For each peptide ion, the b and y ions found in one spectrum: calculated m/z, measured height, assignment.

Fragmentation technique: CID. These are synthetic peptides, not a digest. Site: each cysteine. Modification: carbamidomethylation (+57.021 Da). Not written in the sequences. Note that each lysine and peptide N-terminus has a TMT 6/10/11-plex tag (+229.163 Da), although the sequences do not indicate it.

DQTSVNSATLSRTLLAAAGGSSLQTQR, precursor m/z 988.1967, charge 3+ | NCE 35
345.197	39	b1
404.225	4	y3
473.256	29	b2
532.284	7	y4
538.278	4	y11++
573.797	4	y12++
574.303	18	b3
645.368	11	y5
661.335	25	b4
686.881	4	y14++
732.400	25	y6
737.405	4	y15++
745.394	32	b12++
760.404	25	b5
795.918	18	b13++
815.455	11	y16++
819.432	32	y7
852.460	39	b14++
858.971	21	y17++
874.447	29	b6
876.453	25	y8
909.002	46	b15++
915.513	21	y18++
933.475	100	y9
944.521	61	b16++
961.479	43	b7
980.039	18	b17++
1001.556	25	y20++
1004.512	50	y10
1015.558	96	b18++
1032.516	21	b8
1044.068	32	b19++
1045.072	36	y21++
1072.579	68	b20++
1075.549	64	y11
1102.093	61	y22++
1116.095	29	b21++
1133.564	18	b9
1146.586	71	y12
1151.627	29	y23++
1159.611	43	b22++
1195.143	46	y24++
1216.153	11	b23++
1245.667	86	y25++
1246.648	25	b10
1259.670	46	y13
1280.182	29	b24++
1309.696	93	y26++
1330.706	18	b25++
1333.680	11	b11
1372.754	36	y14
1394.736	89	b26++
1473.802	36	y15
1816.997	7	b15

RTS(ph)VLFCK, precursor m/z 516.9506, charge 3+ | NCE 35
188.642	1	y1++
193.639	2	b1++
244.163	3	b2++
268.657	4	y2++
327.662	11	b3++
342.191	9	y3++
376.276	42	y1
377.197	15	b4++
386.271	5	b1
398.733	3	y4++
433.739	73	b5++
448.267	4	y5++
487.319	11	b2
507.273	63	b6++
531.766	2	y6++
536.306	66	y2
582.290	2	y7++
587.288	13	b7++
654.317	2	b3
683.375	100	y3
753.386	2	b4
796.459	35	y4
866.470	2	b5
895.527	10	y5

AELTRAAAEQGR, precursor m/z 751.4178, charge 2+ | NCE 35
232.140	2	y2
301.207	16	b1
316.162	1	y6++
360.199	73	y3
430.250	45	b2
436.264	2	b6++
471.782	6	b7++
480.254	3	y9++
489.242	6	y4
507.301	8	b8++
536.797	34	y10++
543.334	21	b3
560.279	10	y5
571.822	38	b9++
601.318	9	y11++
631.316	16	y6
635.851	29	b10++
644.382	15	b4
664.362	65	b11++
702.353	49	y7
800.483	22	b5
858.454	3	y8
871.520	6	b6
942.557	18	b7
959.502	5	y9
1013.594	21	b8
1072.586	13	y10
1142.637	100	b9
1201.628	1	y11
1270.695	6	b10
1327.717	29	b11

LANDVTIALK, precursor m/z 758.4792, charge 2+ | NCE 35
343.254	18	b1
376.276	33	y1
414.291	12	b2
489.360	27	y2
528.334	11	b3
560.397	41	y3
587.356	3	y9++
643.361	100	b4
673.481	20	y4
742.430	25	b5
774.529	29	y5
843.477	23	b6
873.597	72	y6
956.561	21	b7
988.624	13	y7
1027.599	30	b8
1102.667	18	y8
1140.683	19	b9
1173.704	29	y9

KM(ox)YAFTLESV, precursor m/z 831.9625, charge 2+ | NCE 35
558.320	8	b5++
587.428	5	b1
608.844	29	b6++
665.386	20	b7++
729.907	100	b8++
734.464	1	b2
773.423	29	b9++
897.527	1	b3
968.564	4	b4
1115.632	5	b5
1216.680	3	b6
1329.764	1	b7

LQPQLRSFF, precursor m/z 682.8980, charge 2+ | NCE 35
313.155	7	y2
343.254	46	b1
399.219	3	y6++
400.187	12	y3
471.313	77	b2
483.308	42	b6++
511.775	7	y8++
526.824	29	b7++
556.288	10	y4
568.366	6	b3
600.359	87	b8++
669.372	7	y5
696.424	23	b4
797.430	4	y6
809.508	19	b5
894.483	100	y7
1022.542	36	y8
1052.641	1	b7

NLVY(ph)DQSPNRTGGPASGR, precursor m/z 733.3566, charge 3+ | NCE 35
272.646	2	y6++
319.172	2	y3
344.213	5	b1
429.731	4	y9++
457.297	6	b2
487.262	6	y5
535.279	18	y11++
544.284	4	y6
556.366	8	b3
578.794	14	y12++
601.305	7	y7
642.824	60	y13++
700.337	100	y14++
702.353	14	y8
748.858	4	b10++
799.395	5	b4
821.852	4	y15++
827.893	1	b12++
856.404	6	b13++
871.386	6	y16++
914.422	53	b5
927.928	10	y17++
940.449	6	b15++
972.497	5	y10
1012.475	8	b17++
1042.481	6	b6
1129.513	3	b7

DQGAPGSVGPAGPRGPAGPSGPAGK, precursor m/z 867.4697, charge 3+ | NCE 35
345.197	19	b1
376.276	4	y1
433.297	9	y2
473.256	11	b2
504.334	2	y3
530.277	28	b3
534.306	1	y10++
562.817	2	y11++
601.387	60	y4
640.867	2	y12++
658.409	13	y5
689.394	7	y13++
698.367	2	b5
717.904	9	y14++
738.891	19	b14++
745.441	4	y6
753.423	4	y15++
755.389	5	b6
767.402	5	b15++
801.949	14	y16++
815.929	4	b16++
830.460	39	y17++
842.493	26	y7
851.447	4	b17++
879.994	8	y18++
899.515	15	y8
923.510	12	y19++
928.484	2	b19++
941.489	13	b8
952.021	8	y20++
970.552	4	y9
972.000	4	b20++
998.510	10	b9
1000.511	100	b21++
1036.066	17	y22++
1064.577	33	y23++
1067.605	10	y10
1084.556	5	b23++
1113.067	8	b24++
1124.626	15	y11
1128.606	40	y24++
1166.600	8	b11
1223.622	52	b12
1377.780	2	y13
1434.802	3	y14
1505.839	1	y15
1602.891	3	y16
1659.913	3	y17
1758.981	1	y18
1846.013	2	y19

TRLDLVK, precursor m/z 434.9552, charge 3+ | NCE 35
244.163	3	b2++
358.219	100	b4++
376.276	18	y1
414.761	15	b5++
464.295	2	b6++
475.344	10	y2
486.824	2	y6++
588.428	32	y3
828.514	1	b5